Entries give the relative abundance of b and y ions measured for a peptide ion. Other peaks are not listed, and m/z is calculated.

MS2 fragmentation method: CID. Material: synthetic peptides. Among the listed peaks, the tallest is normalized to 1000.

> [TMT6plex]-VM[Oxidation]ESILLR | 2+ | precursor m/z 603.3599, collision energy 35
<pre>
175.119[220] y1
257.689[10] y4(2+)
288.203[70] y2
301.205[1000] y5(2+)
329.239[570] b1
401.287[90] y3
476.274[130] b2
514.371[120] y4
692.349[120] b4
730.446[150] y6
805.433[470] b5
877.481[390] y7
918.517[660] b6
1031.601[670] b7
</pre>

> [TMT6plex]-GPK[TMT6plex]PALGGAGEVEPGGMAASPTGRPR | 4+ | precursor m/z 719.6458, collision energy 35
<pre>
272.172[30] y2
287.192[20] b1
342.201[20] y6(2+)
371.255[50] b3(2+)
385.717[40] y7(2+)
421.236[20] y8(2+)
455.300[110] b5(2+)
456.754[30] y9(2+)
485.294[20] y4
511.842[90] b6(2+)
540.352[70] b7(2+)
550.785[20] y11(2+)
568.863[130] b8(2+)
579.296[20] y12(2+)
586.342[20] y5
604.382[80] b9(2+)
618.636[90] y20(3+)
627.822[830] y13(2+)
632.893[120] b10(2+)
680.009[10] y22(3+)
683.395[210] y6
692.344[40] y14(2+)
697.414[490] b11(2+)
712.360[10] y23(3+)
741.502[90] b3
746.948[320] b12(2+)
770.427[60] y7
806.399[20] y16(2+)
811.469[1000] b13(2+)
834.910[100] y17(2+)
841.464[40] y8
859.996[10] b14(2+)
863.797[100] y25(3+)
868.804[70] b24(3+)
870.428[40] y18(2+)
888.506[30] b15(2+)
898.939[70] y19(2+)
901.155[80] b25(3+)
909.592[20] b5
912.501[30] y9
917.017[110] b16(2+)
927.450[210] y20(2+)
982.537[40] b17(2+)
983.992[60] y21(2+)
1018.056[20] b18(2+)
1019.510[20] y22(2+)
1022.676[20] b6
1053.575[20] b19(2+)
1068.037[90] y23(2+)
1097.091[10] b20(2+)
1254.637[20] y13
1621.931[10] b13
</pre>

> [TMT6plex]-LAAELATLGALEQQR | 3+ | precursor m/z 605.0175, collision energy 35
<pre>
175.119[37] y1
303.178[259] y2
343.254[37] b1
372.704[19] y6(2+)
401.214[37] y7(2+)
414.291[93] b2
431.236[519] y3
457.756[93] y8(2+)
485.328[37] b3
508.280[111] y9(2+)
543.799[222] y10(2+)
560.279[1000] y4
614.371[74] b4
673.363[408] y5
727.455[111] b5
744.400[259] y6
798.492[167] b6
801.421[963] y7
899.540[148] b7
914.505[56] y8
1012.624[111] b8
1015.553[37] y9
1069.646[19] b9
1140.683[93] b10
</pre>

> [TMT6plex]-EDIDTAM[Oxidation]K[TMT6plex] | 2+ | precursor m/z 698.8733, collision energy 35
<pre>
359.213[171] b1
376.276[200] y1
474.240[1000] b2
523.311[71] y2
587.324[243] b3
594.348[86] y3
702.351[214] b4
803.398[100] b5
810.423[114] y5
874.436[129] b6
923.507[486] y6
1021.471[100] b7
1038.534[100] y7
</pre>

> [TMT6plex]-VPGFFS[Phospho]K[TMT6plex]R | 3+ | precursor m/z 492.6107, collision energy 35
<pre>
175.119[130] y1
266.692[1000] y2(2+)
329.239[150] b1
350.191[70] y3(2+)
423.725[50] y4(2+)
426.291[40] b2
483.313[470] b3
525.770[220] y6(2+)
574.297[190] y7(2+)
630.381[100] b4
651.357[130] b7(2+)
699.375[20] y3
777.450[70] b5
846.444[250] y4
944.448[10] b6
</pre>

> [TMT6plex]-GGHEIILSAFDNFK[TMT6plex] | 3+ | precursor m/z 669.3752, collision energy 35
<pre>
305.661[141] b4(2+)
362.203[437] b5(2+)
376.276[578] y1
418.745[944] b6(2+)
450.245[56] y5(2+)
475.287[690] b7(2+)
481.272[42] b3
485.763[42] y6(2+)
518.803[225] b8(2+)
523.344[310] y2
529.279[42] y7(2+)
554.322[310] b9(2+)
585.821[56] y8(2+)
610.315[56] b4
627.856[521] b10(2+)
637.387[408] y3
642.363[85] y9(2+)
685.369[507] b11(2+)
723.399[127] b5
742.391[535] b12(2+)
752.414[563] y4
763.427[14] y11(2+)
815.925[1000] b13(2+)
836.483[141] b6
899.482[634] y5
949.567[85] b7
970.520[197] y6
1036.599[28] b8
1057.552[225] y7
1107.636[28] b9
1170.636[56] y8
</pre>

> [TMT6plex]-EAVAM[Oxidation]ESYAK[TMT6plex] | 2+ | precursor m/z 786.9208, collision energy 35
<pre>
359.213[450] b1
376.276[510] y1
430.250[590] b2
447.313[360] y2
522.765[10] y7(2+)
529.318[1000] b3
572.299[40] y8(2+)
600.355[730] b4
610.376[300] y3
697.408[890] y4
747.391[230] b5
826.451[480] y5
876.433[420] b6
963.465[160] b7
973.486[260] y6
1044.523[860] y7
1126.529[220] b8
1143.592[280] y8
1197.566[360] b9
1214.629[450] y9
</pre>

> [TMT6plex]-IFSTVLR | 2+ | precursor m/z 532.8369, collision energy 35
<pre>
175.119[310] y1
288.203[40] y2
343.254[350] b1
387.271[40] y3
488.319[70] y4
490.323[200] b2
575.351[160] y5
577.355[120] b3
678.402[460] b4
722.420[830] y6
777.471[1000] b5
890.555[830] b6
</pre>

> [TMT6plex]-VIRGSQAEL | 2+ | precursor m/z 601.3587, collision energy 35
<pre>
328.226[13] b4(2+)
329.239[65] b1
371.742[26] b5(2+)
435.772[104] b6(2+)
442.323[78] b2
471.290[117] b7(2+)
535.811[1000] b8(2+)
742.477[26] b5
760.395[39] y7
870.536[39] b6
873.479[130] y8
941.573[65] b7
1070.616[26] b8
</pre>

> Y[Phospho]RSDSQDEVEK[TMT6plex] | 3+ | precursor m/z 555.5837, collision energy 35
<pre>
244.089[30] b3(2+)
253.163[20] y2(2+)
302.697[110] y3(2+)
367.218[20] y4(2+)
376.276[350] y1
400.138[30] b2
409.147[30] b6(2+)
424.732[40] y5(2+)
466.661[70] b7(2+)
487.170[60] b3
488.761[30] y6(2+)
505.318[1000] y2
531.182[430] b8(2+)
580.716[680] b9(2+)
602.197[30] b4
604.387[150] y3
633.307[10] y9(2+)
645.238[220] b10(2+)
689.229[10] b5
733.429[20] y4
817.288[40] b6
848.456[10] y5
932.315[30] b7
1061.357[130] b8
1063.547[20] y7
1160.426[20] b9
</pre>

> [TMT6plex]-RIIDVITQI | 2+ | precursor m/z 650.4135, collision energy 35
<pre>
260.160[40] y2
361.208[100] y3
364.237[410] b4(2+)
386.271[30] b1
413.771[130] b5(2+)
470.313[210] b6(2+)
474.292[20] y4
499.355[60] b2
520.837[260] b7(2+)
573.361[50] y5
584.866[1000] b8(2+)
612.439[80] b3
727.466[400] b4
826.535[210] b5
939.619[520] b6
1040.667[210] b7
1168.725[30] b8
</pre>

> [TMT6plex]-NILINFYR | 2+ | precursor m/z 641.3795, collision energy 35
<pre>
338.182[70] y2
344.213[570] b1
457.297[550] b2
485.251[110] y3
570.381[1000] b3
599.294[250] y4
683.465[700] b4
712.378[360] y5
797.508[890] b5
825.462[840] y6
938.546[480] y7
944.577[670] b6
1107.640[390] b7
</pre>

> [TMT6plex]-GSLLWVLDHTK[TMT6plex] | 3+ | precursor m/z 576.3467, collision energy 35
<pre>
188.642[10] y1(2+)
239.165[30] y2(2+)
287.192[10] b1
307.695[440] y3(2+)
374.224[20] b2
376.276[550] y1
421.750[230] y5(2+)
477.323[950] y2
487.308[240] b3
600.392[580] b4
614.382[510] y3
625.858[220] b9(2+)
676.382[230] b10(2+)
677.408[210] y9(2+)
729.409[450] y4
786.471[1000] b5
842.493[240] y5
885.540[480] b6
941.562[30] y6
998.624[180] b7
1113.651[450] b8
</pre>

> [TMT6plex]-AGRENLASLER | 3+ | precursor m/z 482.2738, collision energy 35
<pre>
175.119[170] y1
257.669[40] b3(2+)
301.207[10] b1
304.162[30] y2
322.190[30] b4(2+)
358.229[30] b2
379.211[60] b5(2+)
417.246[30] y3
435.753[40] b6(2+)
466.246[10] y8(2+)
471.272[60] b7(2+)
504.278[190] y4
514.788[250] b8(2+)
571.330[330] b9(2+)
572.807[40] y10(2+)
575.315[200] y5
635.851[1000] b10(2+)
688.399[50] y6
802.442[30] y7
931.484[20] y8
1028.569[10] b8
</pre>